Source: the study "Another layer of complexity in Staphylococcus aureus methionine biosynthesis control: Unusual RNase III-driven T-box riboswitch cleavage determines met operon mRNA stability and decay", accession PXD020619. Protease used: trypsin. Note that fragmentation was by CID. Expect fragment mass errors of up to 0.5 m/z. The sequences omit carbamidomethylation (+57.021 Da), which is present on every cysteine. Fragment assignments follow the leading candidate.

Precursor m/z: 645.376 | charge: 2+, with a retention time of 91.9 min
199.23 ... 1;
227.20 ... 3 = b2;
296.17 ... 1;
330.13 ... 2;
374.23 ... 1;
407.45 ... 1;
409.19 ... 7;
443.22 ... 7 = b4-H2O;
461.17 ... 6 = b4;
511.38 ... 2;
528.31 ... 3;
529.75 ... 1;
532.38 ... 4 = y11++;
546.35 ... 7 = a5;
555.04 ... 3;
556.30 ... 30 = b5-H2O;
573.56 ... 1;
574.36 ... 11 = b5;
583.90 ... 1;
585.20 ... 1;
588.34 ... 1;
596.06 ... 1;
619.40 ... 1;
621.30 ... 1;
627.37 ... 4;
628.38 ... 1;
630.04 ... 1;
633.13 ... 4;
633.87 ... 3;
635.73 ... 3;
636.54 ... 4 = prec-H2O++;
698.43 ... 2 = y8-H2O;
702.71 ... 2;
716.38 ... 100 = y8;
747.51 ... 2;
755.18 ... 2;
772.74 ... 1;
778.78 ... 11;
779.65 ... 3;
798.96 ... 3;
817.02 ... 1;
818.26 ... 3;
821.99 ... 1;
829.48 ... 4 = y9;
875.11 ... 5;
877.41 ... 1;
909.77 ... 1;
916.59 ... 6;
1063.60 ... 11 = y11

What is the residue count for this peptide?
13 residues long.

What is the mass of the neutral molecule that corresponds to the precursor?
Take the m/z, subtract 1.00728, multiply what remains by 2, and you get 1288.737 Da.

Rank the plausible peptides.
LIFSIPGSTGAVK 0.99

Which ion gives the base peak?
The peak at m/z 716.38 belongs to y8, i.e. the last 8 residues (PGSTGAVK), charge 1+.

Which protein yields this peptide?
Molybdenum cofactor biosynthesis protein B (moaB, P65406), residues 136 to 148.

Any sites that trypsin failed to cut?
No, none.